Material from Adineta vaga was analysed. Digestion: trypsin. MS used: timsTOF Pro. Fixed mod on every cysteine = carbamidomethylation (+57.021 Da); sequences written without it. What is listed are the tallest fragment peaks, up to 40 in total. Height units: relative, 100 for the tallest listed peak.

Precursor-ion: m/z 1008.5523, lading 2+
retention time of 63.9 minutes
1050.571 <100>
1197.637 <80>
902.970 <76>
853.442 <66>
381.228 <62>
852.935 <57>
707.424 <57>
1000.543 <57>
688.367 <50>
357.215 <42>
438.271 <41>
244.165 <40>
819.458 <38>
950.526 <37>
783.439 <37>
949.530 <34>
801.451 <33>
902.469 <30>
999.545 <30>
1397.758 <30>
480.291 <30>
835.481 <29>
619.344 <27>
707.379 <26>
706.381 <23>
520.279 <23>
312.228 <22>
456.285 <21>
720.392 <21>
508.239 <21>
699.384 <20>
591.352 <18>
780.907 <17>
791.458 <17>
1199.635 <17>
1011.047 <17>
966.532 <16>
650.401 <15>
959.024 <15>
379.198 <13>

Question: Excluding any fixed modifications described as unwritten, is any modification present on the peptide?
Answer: Negative.

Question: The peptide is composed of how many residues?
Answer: The peptide has 19 residues.

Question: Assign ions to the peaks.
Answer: [(244.165, "y2"), (312.228, "b3"), (357.215, "int. LVGS"), (381.228, "y3"), (438.271, "b5-H2O"), (456.285, "b5"), (480.291, "y4"), (591.352, "a6"), (619.344, "b6"), (650.401, "y6"), (688.367, "b7-H2O"), (699.384, "y13 2+"), (706.381, "b7"), (707.424, "y7"), (780.907, "y14 2+"), (801.451, "b8-H2O"), (819.458, "b8"), (835.481, "y8"), (852.935, "y16 2+"), (853.442, "y16 2+ iso1"), (902.469, "y17 2+"), (949.530, "y9"), (950.526, "y9 iso1"), (959.024, "y18 2+"), (966.532, "b9"), (999.545, "p-H2O 2+"), (1050.571, "y10"), (1197.637, "y11"), (1397.758, "y13")]

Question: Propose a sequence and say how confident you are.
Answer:
#1 VLVGSYSIFTNQGGLVHPK (secure, 99%)

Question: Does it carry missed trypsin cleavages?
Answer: No missed sites.

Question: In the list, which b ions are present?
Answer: b3, b5, b6, b7, b8 and b9.